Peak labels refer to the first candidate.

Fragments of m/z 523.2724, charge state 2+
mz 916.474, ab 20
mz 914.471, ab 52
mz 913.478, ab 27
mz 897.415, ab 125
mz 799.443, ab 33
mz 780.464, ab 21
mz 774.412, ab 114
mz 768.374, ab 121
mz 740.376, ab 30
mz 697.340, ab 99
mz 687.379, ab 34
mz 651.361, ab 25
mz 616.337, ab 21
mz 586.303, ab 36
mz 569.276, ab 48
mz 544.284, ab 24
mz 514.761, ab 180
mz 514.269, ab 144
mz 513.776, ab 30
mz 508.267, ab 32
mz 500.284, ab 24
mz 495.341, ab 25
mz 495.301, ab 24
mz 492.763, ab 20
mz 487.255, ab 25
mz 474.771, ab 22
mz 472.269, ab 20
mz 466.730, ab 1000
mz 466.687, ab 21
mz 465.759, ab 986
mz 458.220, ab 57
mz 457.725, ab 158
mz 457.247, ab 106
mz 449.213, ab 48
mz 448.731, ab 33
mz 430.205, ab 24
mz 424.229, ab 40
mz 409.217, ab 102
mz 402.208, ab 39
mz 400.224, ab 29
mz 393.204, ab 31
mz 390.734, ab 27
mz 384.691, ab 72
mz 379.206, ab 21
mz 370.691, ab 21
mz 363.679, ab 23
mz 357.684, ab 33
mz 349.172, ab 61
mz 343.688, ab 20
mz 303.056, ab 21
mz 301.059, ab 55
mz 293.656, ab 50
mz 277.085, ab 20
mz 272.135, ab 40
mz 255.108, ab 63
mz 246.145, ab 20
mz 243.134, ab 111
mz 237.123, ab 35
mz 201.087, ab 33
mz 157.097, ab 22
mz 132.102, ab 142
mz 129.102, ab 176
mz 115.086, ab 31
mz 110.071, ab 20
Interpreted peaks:
y1: 132.102
internal AE: 201.087
y2-H2O: 243.134
b2-NH3: 255.108
b2: 272.135
b5++: 293.656
b6-NH3++: 349.172
b6++: 357.684
b7-NH3++: 384.691
b7++: 393.204
a4: 402.208
b4: 430.205
b8-NH3++: 449.213
y8-NH3++: 457.247
b8++: 457.725
y8++: 465.759
prec-H2O++: 514.269
prec-NH3++: 514.761
b5-NH3: 569.276
b5: 586.303
y5: 616.337
y6: 687.379
b6-NH3: 697.340
b7-NH3: 768.374
y7: 774.412
b8-NH3: 897.415
y8-NH3: 913.478
Top candidate: DRSARQAEL
Match confidence: 99%
Formula: C41H72N16O16; Monoisotopic mass: 1044.5312 Da; Precursor error: -0.9 ppm; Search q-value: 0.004; Organism: Homo sapiens; Order not fixed by the main ion series: none

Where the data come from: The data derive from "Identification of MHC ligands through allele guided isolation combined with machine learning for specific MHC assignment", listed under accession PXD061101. Sample origin: Homo sapiens. Sample details: strain: LP-1; material: cell line MHC class I immunopeptides; extract: 50% acetonitrile C18 elution. The experiment did not involve protease digestion of the sample. Acquisition details: instrument Q Exactive, fragmentation HCD.